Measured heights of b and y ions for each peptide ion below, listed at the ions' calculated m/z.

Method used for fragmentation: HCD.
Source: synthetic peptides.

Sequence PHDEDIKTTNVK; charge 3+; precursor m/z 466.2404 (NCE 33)
147.1128; 23 y1 / 235.1190; 52 b2 / 240.0979; 1 b4^2+ / 246.1812; 8 y2 / 281.6634; 1 y5^2+ / 297.6114; 2 b5^2+ / 345.7109; 21 y6^2+ / 350.1459; 10 b3
360.2242; 8 y3 / 402.2529; 35 y7^2+ / 418.2009; 1 b7^2+ / 459.7664; 2 y8^2+ / 461.2718; 17 y4 / 468.7247; 1 b8^2+ / 479.1885; 7 b4 / 524.2877; 3 y9^2+
562.3195; 100 y5 / 581.8011; 19 y10^2+ / 594.2155; 68 b5 / 625.8042; 1 b11^2+ / 650.3306; 41 y11^2+ / 690.4145; 33 y6 / 707.2995; 11 b6 / 803.4985; 3 y7
835.3945; 2 b7 / 918.5255; 1 y8 / 1047.5681; 3 y9 / 1162.5950; 3 y10

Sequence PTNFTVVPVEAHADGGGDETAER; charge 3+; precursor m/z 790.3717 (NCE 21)
175.1190; 7 y1 / 199.1077; 26 b2 / 313.1506; 21 b3 / 460.2191; 24 b4 / 561.2667; 21 b5 / 605.2889; 6 y5 / 607.7552; 10 y12^2+ / 643.2738; 11 y13^2+
646.8353; 16 b12^2+ / 660.3351; 20 b6 / 682.3539; 15 b13^2+ / 759.4036; 37 b7 / 805.8557; 100 y16^2+ / 825.3995; 7 b17^2+ / 855.3899; 71 y17^2+ / 891.3802; 12 y9
904.9241; 77 y18^2+ / 955.4479; 87 y19^2+ / 1006.4072; 13 y10 / 1028.9822; 31 y20^2+ / 1086.0037; 42 y21^2+ / 1136.5275; 17 y22^2+

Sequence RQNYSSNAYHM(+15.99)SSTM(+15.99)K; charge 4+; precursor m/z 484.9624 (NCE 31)
147.1128; 12 y1 / 285.1670; 12 b2 / 294.1482; 4 y2 / 325.1562; 4 b5^2+ / 399.2099; 100 b3 / 427.1808; 6 y7^2+ / 508.7124; 12 y8^2+ / 544.2310; 6 y9^2+
562.2732; 24 b4 / 569.2599; 19 y5 / 601.2524; 12 y10^2+ / 644.7684; 21 y11^2+ / 649.3052; 5 b5 / 688.2845; 13 y12^2+ / 853.3542; 4 y7

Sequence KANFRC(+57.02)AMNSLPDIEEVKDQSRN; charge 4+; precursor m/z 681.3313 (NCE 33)
133.0608; 75 y1 / 200.1394; 9 b2 / 374.1908; 26 y6^2+ / 423.7250; 25 y7^2+ / 477.2354; 10 y12^3+ / 488.2463; 11 y8^2+ / 504.2525; 36 y4 / 547.2551; 25 b9^2+
552.7676; 18 y9^2+ / 590.7711; 40 b10^2+ / 609.3097; 41 y10^2+ / 619.2794; 80 y5 / 666.8231; 16 y11^2+ / 715.3495; 100 y12^2+ / 747.3744; 63 y6 / 753.3530; 40 b13^2+
809.8951; 14 b14^2+ / 846.4428; 35 y7 / 865.4077; 21 y22^3+ / 874.4164; 12 b15^2+ / 975.4854; 28 y8 / 1104.5280; 22 y9 / 1293.6190; 9 b11 / 1429.6918; 11 y12

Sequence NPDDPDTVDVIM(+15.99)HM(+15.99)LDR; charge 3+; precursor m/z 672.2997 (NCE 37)
175.1190; 100 y1 / 212.1030; 27 b2 / 290.1459; 14 y2 / 327.1299; 8 b3 / 344.1658; 14 y5^2+ / 403.2299; 28 y3 / 417.6835; 13 y6^2+ / 442.1569; 12 b4
474.2255; 11 y7^2+ / 523.7597; 6 y8^2+ / 550.2654; 32 y4 / 581.2732; 19 y9^2+ / 630.8074; 6 y10^2+ / 681.3312; 15 y11^2+ / 687.3243; 39 y5 / 738.8447; 9 y12^2+
787.3711; 17 y13^2+ / 834.3597; 26 y6 / 947.4437; 19 y7 / 969.3796; 9 b9 / 1046.5122; 6 y8 / 1161.5391; 16 y9 / 1260.6075; 4 y10

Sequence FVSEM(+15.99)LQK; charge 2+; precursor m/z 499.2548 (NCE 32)
147.1128; 19 y1 / 247.1441; 21 b2 / 275.1714; 8 y2 / 334.1761; 2 b3 / 376.1864; 1 y6^2+ / 388.2554; 7 y3 / 425.7206; 1 y7^2+ / 535.2908; 8 y4
664.3334; 5 y5 / 751.3655; 100 y6 / 850.4339; 13 y7

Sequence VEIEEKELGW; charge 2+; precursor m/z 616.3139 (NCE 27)
205.0972; 21 y1 / 229.1183; 100 b2 / 262.1186; 32 y2 / 342.2024; 10 b3 / 375.2027; 2 y3 / 445.7163; 1 y7^2+ / 471.2449; 5 b4 / 502.2584; 19 y8^2+
504.2453; 1 y4 / 566.7797; 1 y9^2+ / 600.2875; 3 b5 / 632.3402; 13 y5 / 728.3825; 2 b6 / 761.3828; 31 y6 / 857.4251; 8 b7 / 890.4254; 52 y7
970.5092; 14 b8 / 1003.5095; 77 y8 / 1027.5306; 11 b9 / 1132.5521; 10 y9

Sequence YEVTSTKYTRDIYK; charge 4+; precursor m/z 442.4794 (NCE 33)
147.1128; 64 y1 / 293.1132; 36 b2 / 310.1761; 38 y2 / 320.1713; 1 y7^3+ / 392.1816; 2 b3 / 396.5522; 3 y9^3+ / 398.2216; 6 y6^2+ / 423.2602; 13 y3
425.5628; 18 y10^3+ / 459.2454; 40 y11^3+ / 479.7533; 28 y7^2+ / 492.2682; 8 y12^3+ / 535.2824; 7 y13^3+ / 538.2871; 4 y4 / 543.8007; 31 y8^2+ / 594.3246; 33 y9^2+
615.3117; 8 b10^2+ / 637.8406; 71 y10^2+ / 672.8251; 3 b11^2+ / 688.3644; 100 y11^2+ / 694.3882; 4 y5 / 729.3672; 4 b12^2+ / 737.8986; 4 y12^2+ / 795.4359; 13 y6
958.4993; 31 y7 / 1086.5942; 6 y8 / 1187.6418; 3 y9 / 1229.6161; 5 b10

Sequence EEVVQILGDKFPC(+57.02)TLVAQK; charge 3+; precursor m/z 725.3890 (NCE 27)
147.1128; 13 y1 / 259.0925; 83 b2 / 275.1714; 11 y2 / 346.2085; 25 y3 / 358.1609; 60 b3 / 445.2769; 11 y4 / 457.2293; 19 b4 / 458.7497; 51 y8^2+
532.2839; 10 y9^2+ / 558.3610; 5 y5 / 585.2878; 11 b5 / 596.3314; 14 y10^2+ / 653.8448; 12 y11^2+ / 659.4086; 8 y6 / 682.3556; 83 y12^2+ / 698.3719; 17 b6
738.8976; 100 y13^2+ / 795.4396; 70 y14^2+ / 811.4560; 5 b7 / 819.4393; 10 y7 / 859.4689; 63 y15^2+ / 909.0031; 36 y16^2+ / 916.4921; 84 y8 / 950.4979; 6 b17^2+
958.5374; 22 y17^2+ / 1063.5604; 16 y9 / 1363.7039; 6 y12